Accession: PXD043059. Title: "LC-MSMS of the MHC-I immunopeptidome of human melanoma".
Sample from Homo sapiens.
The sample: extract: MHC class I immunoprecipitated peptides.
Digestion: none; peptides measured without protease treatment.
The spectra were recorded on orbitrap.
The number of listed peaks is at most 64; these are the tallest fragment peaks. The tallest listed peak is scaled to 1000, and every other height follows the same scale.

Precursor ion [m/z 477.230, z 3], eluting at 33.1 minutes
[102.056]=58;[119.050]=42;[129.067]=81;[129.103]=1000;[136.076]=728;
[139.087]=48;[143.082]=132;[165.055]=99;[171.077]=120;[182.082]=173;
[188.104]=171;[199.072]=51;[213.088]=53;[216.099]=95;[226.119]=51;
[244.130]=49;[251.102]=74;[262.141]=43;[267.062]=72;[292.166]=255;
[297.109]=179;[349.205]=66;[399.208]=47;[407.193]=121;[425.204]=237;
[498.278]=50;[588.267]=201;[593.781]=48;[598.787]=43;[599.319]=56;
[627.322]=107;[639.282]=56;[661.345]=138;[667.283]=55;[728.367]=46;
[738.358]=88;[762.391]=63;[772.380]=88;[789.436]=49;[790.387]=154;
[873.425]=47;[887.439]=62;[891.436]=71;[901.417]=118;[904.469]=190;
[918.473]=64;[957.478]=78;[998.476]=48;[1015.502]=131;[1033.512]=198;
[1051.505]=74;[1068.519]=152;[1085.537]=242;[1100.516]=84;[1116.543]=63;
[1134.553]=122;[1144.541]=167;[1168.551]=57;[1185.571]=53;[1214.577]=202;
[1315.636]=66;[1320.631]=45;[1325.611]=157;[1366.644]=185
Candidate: NTEQRNVYKDY
Match probability: 0.99
Modified residues: none
Molecular formula: C61H92N18O22
Calculated mass: 1428.6634 Da
Bond coverage: 8 of 10
Order not shown by the fragments: R5-V7
Fragment annotation: y1 = 182.08 | y2 = 297.11 | y3 = 425.20 | y4 = 588.27 | y7 = 957.48 | y8 = 1085.54 | y9 = 1214.58 | y10 = 1315.64 | b2 = 216.10 | y3-H2O = 407.19 | y8-NH3 = 1068.52 | y9-H2O^2 = 598.79 | b2-NH3 = 199.07 | b9-NH3 = 1116.54 | a2 = 188.10 | QRN internal = 399.21 | QRNV internal = 498.28 | Imm-E = 102.06 | Imm-Y = 136.08